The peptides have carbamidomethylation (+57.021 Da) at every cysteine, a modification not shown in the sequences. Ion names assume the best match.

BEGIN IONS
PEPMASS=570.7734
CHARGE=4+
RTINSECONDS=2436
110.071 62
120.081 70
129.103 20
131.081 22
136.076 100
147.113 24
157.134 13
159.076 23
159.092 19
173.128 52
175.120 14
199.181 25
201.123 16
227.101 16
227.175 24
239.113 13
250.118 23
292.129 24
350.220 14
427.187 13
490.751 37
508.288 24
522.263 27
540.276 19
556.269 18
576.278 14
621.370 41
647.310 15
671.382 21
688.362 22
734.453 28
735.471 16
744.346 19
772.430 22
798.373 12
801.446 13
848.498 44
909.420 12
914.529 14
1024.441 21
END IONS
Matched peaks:
y1 +K 147.11
y6 744.35
b9 2+ 490.75
b10 2+ +M 556.27
y1-H2O 129.10
y10-H2O 2+ 576.28
Imm-H 110.07
Imm-F 120.08
Imm-Y 136.08
Match: GNKPDFHLAMPAEQAESFYK, probability 0.60
Measured neutral mass: 2279.064 Da

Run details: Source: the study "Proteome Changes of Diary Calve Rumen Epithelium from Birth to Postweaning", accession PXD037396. Origin (species): Bos taurus. The study follows how the rumen epithelium of dairy calves changes in protein make-up from birth to after weaning. Male Holstein calves were sampled at day 0, 30, 60 and 90 of age, five per age. Their rumen epithelium was profiled by label-free shotgun proteomics. Conditions of this sample: strain: Holstein; material: rumen epithelium. Digestion protease: trypsin. The measurements used Q Exactive HF as the mass spectrometer and HCD for fragmentation.